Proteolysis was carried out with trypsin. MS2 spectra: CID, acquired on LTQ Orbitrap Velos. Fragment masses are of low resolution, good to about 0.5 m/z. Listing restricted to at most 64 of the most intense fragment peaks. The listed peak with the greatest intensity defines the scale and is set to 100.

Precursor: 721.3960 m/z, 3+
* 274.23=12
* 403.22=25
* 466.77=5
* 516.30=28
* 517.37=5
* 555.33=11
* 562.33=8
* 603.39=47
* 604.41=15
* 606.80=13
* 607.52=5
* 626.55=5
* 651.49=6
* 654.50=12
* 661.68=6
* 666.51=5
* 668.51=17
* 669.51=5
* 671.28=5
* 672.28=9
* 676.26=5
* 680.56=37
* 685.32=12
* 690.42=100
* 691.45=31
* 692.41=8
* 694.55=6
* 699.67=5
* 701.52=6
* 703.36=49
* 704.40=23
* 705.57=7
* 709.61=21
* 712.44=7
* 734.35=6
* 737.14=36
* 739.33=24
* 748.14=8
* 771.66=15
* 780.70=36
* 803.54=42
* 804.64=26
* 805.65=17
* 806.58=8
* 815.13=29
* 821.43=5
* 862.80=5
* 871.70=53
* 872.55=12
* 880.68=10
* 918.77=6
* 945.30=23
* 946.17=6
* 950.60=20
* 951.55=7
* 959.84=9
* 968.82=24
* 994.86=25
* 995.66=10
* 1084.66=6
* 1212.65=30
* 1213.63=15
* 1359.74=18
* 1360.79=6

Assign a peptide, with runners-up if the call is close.
IITNLLADETGAFLSSLEVR [0.99]

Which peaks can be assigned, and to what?
274.23 [y2 +VR], 403.22 [y3 +E], 516.30 [y4 +L], 603.39 [y5 +S], 690.42 [y6 +S], 803.54 [y7 +L], 950.60 [y8 +F], 712.44 [y13++], 748.14 [y14++ +A], 968.82 [y18++], 555.33 [b5], 668.51 [b6 +L], 1084.66 [b10], 1212.65 [b12 +GA], 606.80 [b12++], 1359.74 [b13 +F], 680.56 [b13++], 737.14 [b14++ +L], 780.70 [b15++ +S], 880.68 [b17++ +SL], 945.30 [b18++ +E], 994.86 [b19++ +V], 703.36 [y13-H2O++], 651.49 [b6-NH3], 562.33 [b11-H2O++], 771.66 [b15-H2O++], 815.13 [b16-H2O++], 871.70 [b17-H2O++], 517.37 [y4 M+1], 604.41 [y5 M+1], 669.51 [b6 M+1], 691.45 [y6 M+1], 951.55 [y8 M+1], 1213.63 [b12 M+1], 1360.79 [b13 M+1]